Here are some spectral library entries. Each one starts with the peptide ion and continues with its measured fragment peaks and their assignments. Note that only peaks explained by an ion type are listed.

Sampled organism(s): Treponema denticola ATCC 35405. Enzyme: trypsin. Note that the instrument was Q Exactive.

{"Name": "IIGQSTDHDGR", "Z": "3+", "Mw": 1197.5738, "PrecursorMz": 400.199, "m_z": [143.118,157.109,158.093,161.092,171.077,171.113,175.119,186.087,189.088,198.088,199.072,199.181,215.114,216.098,217.082,225.099,227.175,232.141,242.617,253.093,255.109,273.120,300.130,330.141,341.649,347.168,350.655,368.122,385.166,394.169,449.194,449.687,466.216,467.198,477.707,484.227,486.712,582.231,599.254,682.294,700.301,769.324,770.314,787.333,972.415], "intensity": [42,17,105,15,88,61,286,336,17,21,41,710,58,19,17,39,63,999,144,142,44,60,73,17,48,231,57,17,53,130,88,210,17,19,19,670,47,16,212,38,228,70,49,604,102], "ann": ["internal IG-CO","y_1-H2O","y_1-NH3","internal ST-CO","internal ST-H2O","internal IG","y_1","internal GQ","internal ST","internal QS-H2O","internal TD-H2O","a_2","y_2-NH3","internal QS","internal TD","internal DH-CO","b_2","y_2","y_4^2+","internal DH","internal GQS-H2O","internal GQS","y_5^2+","y_3-NH3","y_6-H2O^2+","y_3","y_6^2+","internal DHD","y_7-H2O^2+","y_7^2+","y_8-H2O^2+","y_8-NH3^2+","y_4-H2O","y_4-NH3","y_9-H2O^2+","y_4","y_9^2+","y_5-NH3","y_5","y_6-H2O","y_6","y_7-H2O","y_7-NH3","y_7","y_9"]}
Chance of being right: 99%

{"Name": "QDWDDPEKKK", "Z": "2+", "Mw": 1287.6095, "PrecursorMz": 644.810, "m_z": [129.102,130.086,147.113,159.092,216.100,226.082,227.067,244.092,257.197,275.208,306.197,315.207,337.190,342.130,355.198,385.297,403.303,412.164,413.148,470.230,483.298,523.278,527.193,611.396,629.398,635.813,636.303,642.219,744.431,859.463,996.433,1045.549,1142.544,1160.577], "intensity": [999,176,302,521,80,222,84,139,182,142,19,20,33,28,234,23,140,33,78,22,121,30,87,37,452,35,29,243,22,44,26,109,23,23], "ann": ["y_1-H2O","y_1-NH3","y_1","immonium W","a_2","b_2-H2O","b_2-NH3","b_2","y_2-H2O","y_2","y_5-H2O^2+","y_5^2+","internal PEK-H2O","internal DPE","internal PEK","y_3-H2O","y_3","b_3-H2O","b_3-NH3","internal DPEK","internal PEKK","y_8^2+","b_4-H2O","y_5-H2O","y_5","prec-H2O^2+","prec-NH3^2+","b_5-H2O","y_6","y_7","b_8-H2O","y_8","y_9-H2O","y_9"]}
Chance of being right: 99%